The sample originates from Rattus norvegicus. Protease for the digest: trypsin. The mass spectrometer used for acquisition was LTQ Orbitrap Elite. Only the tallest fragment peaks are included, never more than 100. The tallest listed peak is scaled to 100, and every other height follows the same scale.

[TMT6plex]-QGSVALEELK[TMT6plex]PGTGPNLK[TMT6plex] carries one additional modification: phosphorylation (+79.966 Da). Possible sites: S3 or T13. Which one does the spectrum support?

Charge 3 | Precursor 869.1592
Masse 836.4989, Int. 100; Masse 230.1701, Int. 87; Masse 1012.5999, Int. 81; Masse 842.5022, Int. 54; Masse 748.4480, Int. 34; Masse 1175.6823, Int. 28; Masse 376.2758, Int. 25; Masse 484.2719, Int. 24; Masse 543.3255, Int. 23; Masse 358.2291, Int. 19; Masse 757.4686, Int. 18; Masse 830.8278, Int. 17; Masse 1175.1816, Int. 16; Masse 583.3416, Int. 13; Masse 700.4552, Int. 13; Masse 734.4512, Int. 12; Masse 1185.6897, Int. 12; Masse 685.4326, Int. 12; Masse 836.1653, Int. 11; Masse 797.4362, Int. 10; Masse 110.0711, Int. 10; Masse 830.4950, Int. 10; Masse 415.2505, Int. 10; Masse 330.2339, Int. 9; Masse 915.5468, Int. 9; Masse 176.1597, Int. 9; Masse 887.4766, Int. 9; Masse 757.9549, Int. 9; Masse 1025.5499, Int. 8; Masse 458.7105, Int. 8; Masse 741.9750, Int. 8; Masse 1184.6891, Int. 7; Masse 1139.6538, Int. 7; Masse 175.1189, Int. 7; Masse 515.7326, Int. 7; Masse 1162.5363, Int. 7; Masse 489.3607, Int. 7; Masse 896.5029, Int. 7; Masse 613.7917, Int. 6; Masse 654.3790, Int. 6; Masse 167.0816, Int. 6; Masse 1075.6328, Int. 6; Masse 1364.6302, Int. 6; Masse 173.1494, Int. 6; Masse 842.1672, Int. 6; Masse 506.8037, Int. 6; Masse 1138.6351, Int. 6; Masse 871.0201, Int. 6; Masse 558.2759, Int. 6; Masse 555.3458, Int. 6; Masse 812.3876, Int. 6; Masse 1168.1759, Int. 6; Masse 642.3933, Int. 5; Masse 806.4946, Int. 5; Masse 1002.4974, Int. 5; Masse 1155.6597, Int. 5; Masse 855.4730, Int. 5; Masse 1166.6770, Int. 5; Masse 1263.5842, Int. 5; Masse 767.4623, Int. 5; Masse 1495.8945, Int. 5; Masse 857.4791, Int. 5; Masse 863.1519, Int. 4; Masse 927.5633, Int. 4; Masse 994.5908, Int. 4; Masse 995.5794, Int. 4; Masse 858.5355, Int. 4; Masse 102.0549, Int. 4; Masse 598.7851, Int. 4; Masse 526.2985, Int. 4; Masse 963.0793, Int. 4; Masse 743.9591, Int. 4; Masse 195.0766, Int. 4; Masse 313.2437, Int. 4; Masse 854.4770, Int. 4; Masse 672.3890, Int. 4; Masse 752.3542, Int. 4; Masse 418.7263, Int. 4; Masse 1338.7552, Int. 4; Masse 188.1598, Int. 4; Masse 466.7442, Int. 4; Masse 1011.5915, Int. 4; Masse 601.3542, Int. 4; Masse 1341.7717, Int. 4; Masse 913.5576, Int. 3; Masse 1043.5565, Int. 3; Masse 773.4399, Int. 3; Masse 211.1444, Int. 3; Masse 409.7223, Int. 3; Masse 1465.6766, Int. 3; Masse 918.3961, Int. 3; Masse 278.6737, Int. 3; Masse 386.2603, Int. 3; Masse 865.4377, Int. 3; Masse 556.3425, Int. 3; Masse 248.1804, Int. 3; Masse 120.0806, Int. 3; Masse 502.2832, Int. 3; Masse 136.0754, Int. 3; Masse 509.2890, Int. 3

Modification site S3, peptide [TMT6plex]-QGS[Phospho]VALEELK[TMT6plex]PGTGPNLK[TMT6plex]. Supporting ion data: y9++ at 685.4326, b10++ at 797.4362 and y8 at 1012.5999. Fit: S3, not T13.

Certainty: very strong
What each peak is:
y1 376.2758
y2 489.3607
y4 700.4552
y7 915.5468
y8 1012.5999
y8++ 506.8037
y9++ 685.4326
y10++ 741.9750
y11++ 806.4946
y12++ 871.0201
y13++ 927.5633
y14++ 963.0793
b1 358.2291
b2 415.2505
b5 752.3542
b6 865.4377
b10++ 797.4362
y8-H2O 994.5908
y8-NH3 995.5794
y17-H3PO4++ 1075.6328
b3-H3PO4 484.2719
b4-H3PO4 583.3416
b5-H3PO4 654.3790
b6-H3PO4 767.4623
b7-H3PO4 896.5029
b8-H3PO4 1025.5499
b9-H3PO4 1138.6351
b10-H3PO4 1495.8945
b10-H3PO4++ 748.4480
a1 330.2339
p-H3PO4+++ 836.4989
p-H2O+++ 863.1519
imm. E 102.0549
whole tag 230.1701